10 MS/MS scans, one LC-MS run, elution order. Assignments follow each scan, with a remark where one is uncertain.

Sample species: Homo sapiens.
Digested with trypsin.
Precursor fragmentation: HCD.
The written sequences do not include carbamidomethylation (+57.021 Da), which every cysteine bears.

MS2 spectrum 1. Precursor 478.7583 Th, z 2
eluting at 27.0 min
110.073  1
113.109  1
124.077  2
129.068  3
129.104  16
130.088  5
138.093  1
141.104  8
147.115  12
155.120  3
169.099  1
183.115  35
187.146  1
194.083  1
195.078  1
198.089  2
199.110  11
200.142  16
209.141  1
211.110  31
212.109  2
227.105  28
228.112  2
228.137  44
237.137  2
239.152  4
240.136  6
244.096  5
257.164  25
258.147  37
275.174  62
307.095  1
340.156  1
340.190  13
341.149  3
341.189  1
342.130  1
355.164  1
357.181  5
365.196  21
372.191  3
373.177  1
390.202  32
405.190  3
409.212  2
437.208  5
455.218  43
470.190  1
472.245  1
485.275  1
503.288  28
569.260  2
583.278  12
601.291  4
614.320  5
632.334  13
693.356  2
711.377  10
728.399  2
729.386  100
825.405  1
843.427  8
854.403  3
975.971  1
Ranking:
- INPELN[Deamidated]QK [firm]
Matched intensity: 85%
Cleavages seen: 7 of 7
Residues the ladder does not order: none
Peak assignments: 129.104 [y1-H2O], 130.088 [y1-NH3], 147.115 [y1], 199.110 [int PE-CO], 200.142 [a2], 211.110 [b2-NH3], 227.105 [int PE], 228.137 [b2], 244.096 [int N[Deamidated]Q], 257.164 [y2-H2O], 258.147 [y2-NH3], 275.174 [y2], 340.190 [int PEL], 341.149 [int NPE], 357.181 [int LN[Deamidated]Q], 365.196 [y6^2+], 372.191 [y3-H2O], 373.177 [y3-NH3], 390.202 [y3], 437.208 [b4-NH3], 455.218 [int PELN[Deamidated]], 485.275 [y4-H2O], 503.288 [y4], 583.278 [int PELN[Deamidated]Q], 614.320 [y5-H2O], 632.334 [y5], 711.377 [y6-H2O], 729.386 [y6], 843.427 [y7]

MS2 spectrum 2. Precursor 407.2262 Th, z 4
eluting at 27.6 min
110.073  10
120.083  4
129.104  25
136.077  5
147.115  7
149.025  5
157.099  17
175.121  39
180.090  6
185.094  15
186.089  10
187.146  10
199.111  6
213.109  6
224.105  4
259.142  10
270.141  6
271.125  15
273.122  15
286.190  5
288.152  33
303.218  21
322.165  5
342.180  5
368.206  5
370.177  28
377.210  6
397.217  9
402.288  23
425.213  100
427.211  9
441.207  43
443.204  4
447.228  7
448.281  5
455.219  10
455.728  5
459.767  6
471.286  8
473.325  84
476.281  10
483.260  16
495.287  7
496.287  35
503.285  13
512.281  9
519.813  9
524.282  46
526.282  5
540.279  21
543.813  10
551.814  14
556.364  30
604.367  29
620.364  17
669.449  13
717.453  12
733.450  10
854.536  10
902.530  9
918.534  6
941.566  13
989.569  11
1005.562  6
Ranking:
- MRHVPSGQIM[Oxidation]AVKR [firm]
Matched intensity: 70%
Cleavages seen: 11 of 13
Residues the ladder does not order: M1-R2, G7-Q8
Peak assignments: 110.073 [Imm-H], 157.099 [int PS-CO], 175.121 [y1], 185.094 [int PS], 186.089 [int GQ], 213.109 [b3^2+], 270.141 [b2-H2O], 271.125 [b2-NH3], 273.122 [int SGQ], 286.190 [y2-NH3], 288.152 [b2], 303.218 [y2], 368.206 [y10^3+], 370.177 [int PSGQ], 397.217 [a3], 402.288 [y3], 425.213 [b3], 447.228 [b8^2+], 459.767 [y8^2+], 471.286 [y9-CH4SO^2+], 473.325 [y4], 483.260 [int PSGQI], 496.287 [a4], 503.285 [y9^2+], 519.813 [y10-CH4SO^2+], 524.282 [b4], 551.814 [y10^2+], 556.364 [y5-CH4SO], 620.364 [y5], 669.449 [y6-CH4SO], 733.450 [y6], 854.536 [y8-CH4SO], 918.534 [y8], 941.566 [y9-CH4SO], 1005.562 [y9]

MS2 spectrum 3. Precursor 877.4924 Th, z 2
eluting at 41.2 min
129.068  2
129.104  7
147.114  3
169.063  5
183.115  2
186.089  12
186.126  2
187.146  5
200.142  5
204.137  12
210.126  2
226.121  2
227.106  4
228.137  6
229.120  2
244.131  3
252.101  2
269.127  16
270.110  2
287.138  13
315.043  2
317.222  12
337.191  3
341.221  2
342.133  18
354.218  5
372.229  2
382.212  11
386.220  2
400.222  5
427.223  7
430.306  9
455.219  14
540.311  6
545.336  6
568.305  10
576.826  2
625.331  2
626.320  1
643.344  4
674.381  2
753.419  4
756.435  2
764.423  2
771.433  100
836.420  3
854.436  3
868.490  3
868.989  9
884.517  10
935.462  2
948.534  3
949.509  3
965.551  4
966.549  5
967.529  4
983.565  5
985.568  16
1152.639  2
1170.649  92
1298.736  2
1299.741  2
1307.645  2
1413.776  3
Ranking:
- QVIDKGQTIPEDILGK [firm]
Matched intensity: 82%
Cleavages seen: 13 of 15
Residues the ladder does not order: Q1-V2, G6-Q7
Peak assignments: 129.104 [y1-H2O], 147.114 [y1], 186.089 [int GQ], 186.126 [y2-H2O], 200.142 [a2], 204.137 [y2], 210.126 [b2-H2O], 227.106 [int PE], 228.137 [b2], 229.120 [int ID], 244.131 [int DK], 269.127 [int GQT-H2O], 287.138 [int GQT], 317.222 [y3], 341.221 [b3], 342.133 [int PED], 400.222 [int GQTI], 430.306 [y4], 455.219 [int IPED], 545.336 [y5], 568.305 [int PEDIL], 576.826 [y11-H2O^2+], 674.381 [y6], 753.419 [y7-H2O], 771.433 [y7], 868.490 [precursor-H2O^2+], 868.989 [precursor-NH3^2+], 884.517 [y8], 965.551 [b9-H2O], 966.549 [b9-H2O isotope], 983.565 [b9], 985.568 [y9], 1152.639 [y11-H2O], 1170.649 [y11], 1298.736 [y12], 1299.741 [y12 isotope], 1413.776 [y13]

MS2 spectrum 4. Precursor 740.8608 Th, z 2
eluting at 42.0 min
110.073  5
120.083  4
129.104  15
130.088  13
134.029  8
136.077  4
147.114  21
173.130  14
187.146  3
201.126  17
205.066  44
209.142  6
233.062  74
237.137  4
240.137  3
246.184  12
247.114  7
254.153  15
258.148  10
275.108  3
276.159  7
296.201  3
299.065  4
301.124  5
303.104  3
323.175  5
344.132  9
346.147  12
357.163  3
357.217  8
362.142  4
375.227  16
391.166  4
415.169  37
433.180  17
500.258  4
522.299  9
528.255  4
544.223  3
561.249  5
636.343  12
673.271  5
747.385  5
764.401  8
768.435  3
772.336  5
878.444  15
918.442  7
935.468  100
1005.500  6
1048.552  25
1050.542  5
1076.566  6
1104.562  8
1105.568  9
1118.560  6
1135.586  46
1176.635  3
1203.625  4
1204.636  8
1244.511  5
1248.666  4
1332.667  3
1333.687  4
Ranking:
- ACISIGNQNFEVK selected as M+1 [good]
Matched intensity: 49%
Cleavages seen: 11 of 12
Residues the ladder does not order: A1-C2
Peak assignments: 120.083 [Imm-F], 129.104 [y1-H2O], 130.088 [y1-NH3], 147.114 [y1], 173.130 [int IS-CO], 201.126 [int IS], 240.137 [int SIG-H2O], 246.184 [y2], 258.148 [int SIG], 357.217 [y3-H2O], 375.227 [y3], 391.166 [int NFE], 522.299 [y4], 636.343 [y5], 764.401 [y6], 878.444 [y7], 918.442 [y8-NH3], 935.468 [y8], 1048.552 [y9], 1118.560 [y10-NH3], 1135.586 [y10], 1248.666 [y11]

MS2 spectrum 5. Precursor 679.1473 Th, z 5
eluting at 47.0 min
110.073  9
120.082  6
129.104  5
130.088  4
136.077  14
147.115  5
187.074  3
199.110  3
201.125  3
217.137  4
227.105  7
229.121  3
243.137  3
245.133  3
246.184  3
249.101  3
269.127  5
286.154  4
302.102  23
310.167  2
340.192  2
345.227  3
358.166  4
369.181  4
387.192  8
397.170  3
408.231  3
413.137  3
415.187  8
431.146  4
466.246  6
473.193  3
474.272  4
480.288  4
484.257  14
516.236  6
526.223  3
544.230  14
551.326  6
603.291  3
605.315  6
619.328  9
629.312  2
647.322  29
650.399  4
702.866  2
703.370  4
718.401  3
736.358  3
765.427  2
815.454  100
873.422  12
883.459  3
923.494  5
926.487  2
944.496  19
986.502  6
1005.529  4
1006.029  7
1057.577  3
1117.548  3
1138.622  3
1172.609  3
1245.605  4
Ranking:
- ERPTYPELMQHPFFTLHESKGTDVASFVK [firm]
Matched intensity: 43%
Cleavages seen: 17 of 28
Residues the ladder does not order: E1-R2, P3-T4, P6-E7, P12-L16, H17-E18, S19-K20, G21-T22, S26-F27
Peak assignments: 110.073 [Imm-H], 120.082 [Imm-F], 129.104 [y1-H2O], 130.088 [y1-NH3], 136.077 [Imm-Y], 147.115 [y1], 246.184 [y2], 269.127 [b2-NH3], 286.154 [b2], 340.192 [int PEL], 387.192 [int TDVA], 397.170 [int MQH], 466.246 [b4-H2O], 480.288 [y4], 484.257 [b4], 551.326 [y5], 619.328 [a5], 629.312 [b5-H2O], 647.322 [b5], 650.399 [y6], 702.866 [y13^2+], 736.358 [int PELMQH], 765.427 [y7], 873.422 [b7], 923.494 [y9], 986.502 [b8], 1005.529 [y18^2+], 1006.029 [y18^2+ isotope], 1117.548 [b9], 1138.622 [y11], 1245.605 [b10]
Another precursor seems to contribute: ADDLEPIMELGR/2 at m/z 679.84, with 187.074 [b2], 302.102 [b3], 345.227 [y3], 415.187 [b4], 474.272 [y4], 544.230 [b5], 605.315 [y5], 718.401 [y6], 815.454 [y7], 944.496 [y8], 1057.577 [y9], 1172.609 [y10]

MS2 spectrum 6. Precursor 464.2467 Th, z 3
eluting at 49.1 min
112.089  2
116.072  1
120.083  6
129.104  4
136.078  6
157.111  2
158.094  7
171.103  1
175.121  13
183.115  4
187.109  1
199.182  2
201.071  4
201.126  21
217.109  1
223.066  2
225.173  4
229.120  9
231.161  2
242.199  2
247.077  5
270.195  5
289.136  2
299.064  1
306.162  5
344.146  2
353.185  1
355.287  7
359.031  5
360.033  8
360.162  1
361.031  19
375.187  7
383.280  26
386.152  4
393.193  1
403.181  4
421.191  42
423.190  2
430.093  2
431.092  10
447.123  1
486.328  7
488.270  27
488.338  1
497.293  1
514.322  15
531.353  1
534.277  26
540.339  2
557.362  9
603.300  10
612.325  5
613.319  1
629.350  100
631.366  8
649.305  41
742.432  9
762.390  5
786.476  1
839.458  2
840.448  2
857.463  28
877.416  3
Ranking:
- RLLMDLDIN[Deamidated]MR [firm]
Matched intensity: 71%
Cleavages seen: 9 of 10
Residues the ladder does not order: R1-L2
Peak assignments: 112.089 [Imm-R-NH3], 157.111 [y1-H2O], 158.094 [y1-NH3], 175.121 [y1], 201.126 [int DL-CO], 229.120 [int DL], 242.199 [a2], 247.077 [int MD], 270.195 [b2], 289.136 [y2-NH3], 306.162 [y2], 344.146 [int DLD], 355.287 [a3], 360.162 [int LMD], 383.280 [b3], 403.181 [y3-H2O], 421.191 [y3], 486.328 [a4], 497.293 [b4-NH3], 514.322 [b4], 534.277 [y4], 612.325 [b5-NH3], 629.350 [b5], 649.305 [y5], 742.432 [b6], 762.390 [y6], 839.458 [b7-H2O], 857.463 [b7], 877.416 [y7]

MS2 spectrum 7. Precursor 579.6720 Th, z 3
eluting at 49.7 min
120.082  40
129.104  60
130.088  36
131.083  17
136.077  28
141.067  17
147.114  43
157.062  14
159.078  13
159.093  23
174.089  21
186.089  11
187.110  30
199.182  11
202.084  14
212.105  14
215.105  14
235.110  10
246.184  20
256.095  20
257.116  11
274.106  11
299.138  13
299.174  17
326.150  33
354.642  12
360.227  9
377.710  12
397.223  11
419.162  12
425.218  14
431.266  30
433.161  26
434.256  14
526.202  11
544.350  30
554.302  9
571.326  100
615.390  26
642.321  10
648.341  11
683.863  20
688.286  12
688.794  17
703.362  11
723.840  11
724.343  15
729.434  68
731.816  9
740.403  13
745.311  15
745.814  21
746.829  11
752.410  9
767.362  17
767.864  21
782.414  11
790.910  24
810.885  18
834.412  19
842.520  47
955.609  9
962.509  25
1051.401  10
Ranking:
- [Acetyl]-DVKPSNVLINALGQVK [firm]
Matched intensity: 32%
Cleavages seen: 9 of 15
Residues the ladder does not order: D1-V2, K3-V7, G13-Q14
Peak assignments: 129.104 [y1-H2O], 130.088 [y1-NH3], 147.114 [y1], 246.184 [y2], 257.116 [b2], 299.138 [int PSN], 299.174 [int INA], 431.266 [y4], 544.350 [y5], 615.390 [y6], 729.434 [y7], 782.414 [b7], 842.520 [y8], 955.609 [y9]

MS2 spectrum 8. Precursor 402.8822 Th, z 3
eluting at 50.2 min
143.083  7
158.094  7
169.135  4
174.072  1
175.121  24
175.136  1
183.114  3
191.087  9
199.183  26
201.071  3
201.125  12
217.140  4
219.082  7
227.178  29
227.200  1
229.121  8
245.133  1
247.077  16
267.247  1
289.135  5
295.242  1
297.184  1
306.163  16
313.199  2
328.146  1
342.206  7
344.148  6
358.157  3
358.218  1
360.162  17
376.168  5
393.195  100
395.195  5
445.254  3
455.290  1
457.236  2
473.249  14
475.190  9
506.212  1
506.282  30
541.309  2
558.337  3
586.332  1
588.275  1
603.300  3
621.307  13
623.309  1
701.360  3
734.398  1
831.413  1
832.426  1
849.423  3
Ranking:
- LLMDLDISMR [firm]
Matched intensity: 91%
Cleavages seen: 8 of 9
Residues the ladder does not order: none
Peak assignments: 158.094 [y1-NH3], 175.121 [y1], 183.114 [int IS-H2O], 191.087 [int SM-CO], 199.183 [a2], 201.071 [int SM-H2O], 201.125 [int IS], 219.082 [int SM], 227.178 [b2], 229.121 [int DL], 245.133 [y4-NH3^2+], 247.077 [int MD], 289.135 [y2-NH3], 306.163 [y2], 342.206 [int LDI], 344.148 [int DLD], 358.218 [b3], 360.162 [int LMD], 376.168 [y3-NH3], 393.195 [y3], 445.254 [a4], 457.236 [int DLDI], 473.249 [b4], 475.190 [int MDLD], 506.282 [y4], 558.337 [a5], 586.332 [b5], 603.300 [y5-H2O], 621.307 [y5], 701.360 [b6], 734.398 [y6], 831.413 [y7-H2O], 849.423 [y7]

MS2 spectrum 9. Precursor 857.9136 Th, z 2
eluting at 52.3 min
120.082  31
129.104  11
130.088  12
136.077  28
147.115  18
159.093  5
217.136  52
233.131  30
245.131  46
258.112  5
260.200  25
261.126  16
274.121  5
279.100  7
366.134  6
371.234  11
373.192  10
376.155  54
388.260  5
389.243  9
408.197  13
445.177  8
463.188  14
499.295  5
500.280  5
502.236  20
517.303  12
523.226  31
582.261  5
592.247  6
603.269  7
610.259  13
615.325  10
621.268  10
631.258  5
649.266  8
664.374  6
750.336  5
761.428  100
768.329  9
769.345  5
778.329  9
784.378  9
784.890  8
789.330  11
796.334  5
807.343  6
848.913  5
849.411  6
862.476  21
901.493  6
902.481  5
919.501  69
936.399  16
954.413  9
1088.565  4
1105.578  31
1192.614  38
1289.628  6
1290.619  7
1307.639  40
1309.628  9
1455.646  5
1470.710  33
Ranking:
- FPYDSWGTPFQQ[Deamidated]LK [fair]
- FPYDSWGTPFQ[Deamidated]QLK [speculative]
Peak assignments for the first candidate: 120.082 [Imm-F], 129.104 [y1-H2O], 130.088 [y1-NH3], 136.077 [Imm-Y], 147.115 [y1], 159.093 [Imm-W], 217.136 [a2], 233.131 [int PY-CO], 245.131 [b2], 258.112 [int QQ[Deamidated]], 260.200 [y2], 261.126 [int PY], 274.121 [int SW], 279.100 [int YD], 366.134 [int YDS], 371.234 [y3-H2O], 373.192 [int PFQ], 376.155 [int PYD], 389.243 [y3], 408.197 [b3], 463.188 [int PYDS], 499.295 [y4-H2O], 500.280 [y4-NH3], 502.236 [int PFQQ[Deamidated]], 517.303 [y4], 523.226 [b4], 582.261 [a5], 592.247 [b5-H2O], 610.259 [b5], 615.325 [int PFQQ[Deamidated]L], 649.266 [int PYDSW], 664.374 [y5], 761.428 [y6], 778.329 [b6-H2O], 784.378 [y13^2+], 796.334 [b6], 848.913 [precursor-H2O^2+], 849.411 [precursor-NH3^2+], 862.476 [y7], 901.493 [y8-H2O], 902.481 [y8-NH3], 919.501 [y8], 936.399 [b8-H2O], 954.413 [b8], 1088.565 [y9-NH3], 1105.578 [y9], 1192.614 [y10], 1289.628 [y11-H2O], 1290.619 [y11-NH3], 1307.639 [y11], 1455.646 [b12], 1470.710 [y12]

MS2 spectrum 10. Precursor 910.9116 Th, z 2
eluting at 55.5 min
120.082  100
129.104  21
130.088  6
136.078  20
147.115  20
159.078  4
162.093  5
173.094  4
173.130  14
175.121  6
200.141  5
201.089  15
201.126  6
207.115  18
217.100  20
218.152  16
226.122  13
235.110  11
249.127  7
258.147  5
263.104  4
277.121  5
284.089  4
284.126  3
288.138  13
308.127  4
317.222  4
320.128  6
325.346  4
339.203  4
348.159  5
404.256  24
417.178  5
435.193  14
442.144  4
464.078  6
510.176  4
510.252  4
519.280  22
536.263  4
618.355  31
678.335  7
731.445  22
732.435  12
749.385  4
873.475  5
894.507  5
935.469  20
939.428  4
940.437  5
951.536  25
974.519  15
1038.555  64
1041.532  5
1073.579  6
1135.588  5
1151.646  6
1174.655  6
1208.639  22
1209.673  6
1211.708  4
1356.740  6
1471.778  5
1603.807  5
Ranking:
- [Carbamyl]-M[Oxidation]CDFGISGYLVDSVAK [good]
Matched intensity: 57%
Cleavages seen: 11 of 15
Residues the ladder does not order: M1-G5
Peak assignments: 120.082 [Imm-F], 129.104 [y1-H2O], 130.088 [y1-NH3], 136.078 [Imm-Y], 147.115 [y1], 200.141 [y2-H2O], 201.126 [y2-NH3], 218.152 [y2], 235.110 [int DF-CO], 258.147 [int GIS], 263.104 [int DF], 308.127 [int SGY], 317.222 [y3], 320.128 [int DFG], 404.256 [y4], 519.280 [y5], 618.355 [y6], 731.445 [y7], 894.507 [y8], 951.536 [y9], 1038.555 [y10], 1151.646 [y11]